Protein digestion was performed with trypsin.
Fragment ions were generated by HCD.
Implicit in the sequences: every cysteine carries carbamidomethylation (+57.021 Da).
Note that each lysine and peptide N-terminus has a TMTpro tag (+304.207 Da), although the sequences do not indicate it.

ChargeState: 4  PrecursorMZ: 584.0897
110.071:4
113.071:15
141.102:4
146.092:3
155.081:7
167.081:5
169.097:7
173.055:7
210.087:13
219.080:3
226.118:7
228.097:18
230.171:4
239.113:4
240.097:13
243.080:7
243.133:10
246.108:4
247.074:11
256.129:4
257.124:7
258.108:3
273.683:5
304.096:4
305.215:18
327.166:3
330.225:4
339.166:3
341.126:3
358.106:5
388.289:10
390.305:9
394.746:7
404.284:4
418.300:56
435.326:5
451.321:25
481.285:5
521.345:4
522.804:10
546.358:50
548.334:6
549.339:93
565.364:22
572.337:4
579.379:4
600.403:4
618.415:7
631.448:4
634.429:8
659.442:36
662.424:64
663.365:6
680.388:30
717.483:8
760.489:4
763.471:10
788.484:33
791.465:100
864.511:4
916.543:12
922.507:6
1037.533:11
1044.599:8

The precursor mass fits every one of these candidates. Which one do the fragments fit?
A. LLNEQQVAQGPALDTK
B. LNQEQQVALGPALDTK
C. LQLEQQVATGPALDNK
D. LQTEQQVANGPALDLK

C fits best. b and y ions with a match: 2 for A, 2 for B, 11 for C and 3 for D.

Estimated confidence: 99%
Peak identities: internal-GPA 226.12 | internal-TGP 256.13 | cleaved tag 305.22 | internal-ATGP 327.17 | a1 390.31 | b1 418.30 | y1 451.32 | y6^2+ 481.29 | b2 546.36 | y2-NH3 548.33 | y2 565.36 | a3 631.45 | b3 659.44 | y3-NH3 663.37 | y3 680.39 | a4 760.49 | b4 788.48 | y5 864.51 | b5 916.54 | b6 1044.60